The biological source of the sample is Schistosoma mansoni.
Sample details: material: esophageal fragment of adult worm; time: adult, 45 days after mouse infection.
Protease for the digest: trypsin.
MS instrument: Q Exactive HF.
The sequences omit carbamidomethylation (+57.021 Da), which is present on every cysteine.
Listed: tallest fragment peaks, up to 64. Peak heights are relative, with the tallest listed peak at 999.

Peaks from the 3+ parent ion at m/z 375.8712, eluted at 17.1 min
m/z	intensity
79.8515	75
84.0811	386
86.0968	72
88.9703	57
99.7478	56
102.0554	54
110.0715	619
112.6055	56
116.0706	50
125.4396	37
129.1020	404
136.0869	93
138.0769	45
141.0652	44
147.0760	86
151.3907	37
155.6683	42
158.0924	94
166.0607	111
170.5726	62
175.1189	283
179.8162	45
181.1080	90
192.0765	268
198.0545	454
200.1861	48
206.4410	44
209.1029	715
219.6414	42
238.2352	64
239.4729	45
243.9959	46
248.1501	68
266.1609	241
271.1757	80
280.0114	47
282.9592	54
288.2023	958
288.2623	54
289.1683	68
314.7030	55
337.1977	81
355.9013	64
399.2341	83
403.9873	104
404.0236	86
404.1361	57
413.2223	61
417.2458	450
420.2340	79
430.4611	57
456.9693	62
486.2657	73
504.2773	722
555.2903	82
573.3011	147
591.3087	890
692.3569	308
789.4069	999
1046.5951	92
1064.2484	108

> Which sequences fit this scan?
AHKPTSSELR (0.99)

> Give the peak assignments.
175.12: y(1), 288.20: y(2), 417.25: y(3), 504.28: y(4), 591.31: y(5), 692.36: y(6), 789.41: y(7), 209.10: b(2), 337.20: b(3), 158.09: y(1)-NH3, 271.18: y(2)-NH3, 399.23: y(3)-H2O, 486.27: y(4)-H2O, 573.30: y(5)-H2O, 181.11: a(2), 266.16: HK internal, 84.08: K-NH3 immonium, 86.10: L/I immonium, 102.06: E immonium, 110.07: H immonium

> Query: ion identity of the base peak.
mz=789.4069; ion=y(7); description=the last 7 residues (PTSSELR), charge 1+

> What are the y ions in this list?
y1, y2, y3, y4, y5, y6 and y7.

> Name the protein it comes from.
Large ribosomal subunit protein eL13 (RPL13, Q95043), residues 165 to 174 (not unique: other genes encoding it, 2).

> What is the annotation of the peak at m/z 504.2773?
Peak m/z 504.2773 -> y(4): the last 4 residues (SELR), charge 1+.